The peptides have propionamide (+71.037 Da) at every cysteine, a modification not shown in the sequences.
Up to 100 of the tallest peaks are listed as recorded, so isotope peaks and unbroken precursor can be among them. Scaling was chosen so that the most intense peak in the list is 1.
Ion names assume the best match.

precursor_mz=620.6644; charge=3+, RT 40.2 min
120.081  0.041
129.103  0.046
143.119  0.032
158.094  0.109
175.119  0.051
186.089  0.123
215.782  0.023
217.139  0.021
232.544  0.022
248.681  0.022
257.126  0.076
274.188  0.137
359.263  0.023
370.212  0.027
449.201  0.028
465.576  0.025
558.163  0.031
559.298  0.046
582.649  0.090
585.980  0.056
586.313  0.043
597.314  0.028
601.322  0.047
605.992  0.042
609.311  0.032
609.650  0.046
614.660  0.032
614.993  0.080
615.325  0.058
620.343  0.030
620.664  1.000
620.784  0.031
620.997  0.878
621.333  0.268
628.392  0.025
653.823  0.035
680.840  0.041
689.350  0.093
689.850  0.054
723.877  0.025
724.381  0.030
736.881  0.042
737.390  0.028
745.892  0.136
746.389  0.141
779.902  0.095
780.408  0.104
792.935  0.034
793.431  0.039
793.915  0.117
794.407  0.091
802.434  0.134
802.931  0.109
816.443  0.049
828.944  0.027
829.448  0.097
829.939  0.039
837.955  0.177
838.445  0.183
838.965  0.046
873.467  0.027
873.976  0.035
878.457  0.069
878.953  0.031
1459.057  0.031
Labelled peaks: 158.094 = a2+, 175.119 = y1+, 186.089 = b2+, 257.126 = b3+, 274.188 = y2+, 370.212 = b4+, 582.649 = y17+++, 609.311 = y11-H2O++, 614.660 = parent-H2O+++, 614.993 = parent-NH3+++, 615.325 = parent-NH3+++ M+1, 620.664 = parent+++, 620.997 = parent+++ M+1, 621.333 = parent+++ M+2, 653.823 = y12++, 680.840 = y13-NH3++, 689.350 = y13++, 689.850 = y13++ M+1, 736.881 = y14-H2O++, 745.892 = y14++, 746.389 = y14++ M+1, 793.431 = y15-H2O++, 793.915 = y15-NH3++, 802.434 = y15++, 802.931 = y15++ M+1, 828.944 = y16-H2O++, 829.448 = y16-NH3++, 837.955 = y16++, 873.467 = y17++, 873.976 = y17++ M+1
Proposed peptides:
* NAAILAAQIIGATNPEVR, carrying a calcium ion in place of two protons (+37.947 Da) at an undetermined site | tentative, 40%
* something else | tentative, 60%

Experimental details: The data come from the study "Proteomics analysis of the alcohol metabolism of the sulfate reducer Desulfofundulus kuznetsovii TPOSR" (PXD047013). Taxon: Desulfofundulus sp. TPOSR. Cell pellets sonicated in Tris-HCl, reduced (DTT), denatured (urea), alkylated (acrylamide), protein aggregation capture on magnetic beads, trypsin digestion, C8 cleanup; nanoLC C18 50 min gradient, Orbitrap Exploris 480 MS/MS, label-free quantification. Experimental condition: strain: TPOSR (DSM 110707); genome: GCF_011393055.1; material: cells; treatment: lactate (20 mM) as electron donor; time: mid-exponential phase. Protein digestion was performed with trypsin. Fragment spectra were generated by HCD and measured on Orbitrap Exploris 480.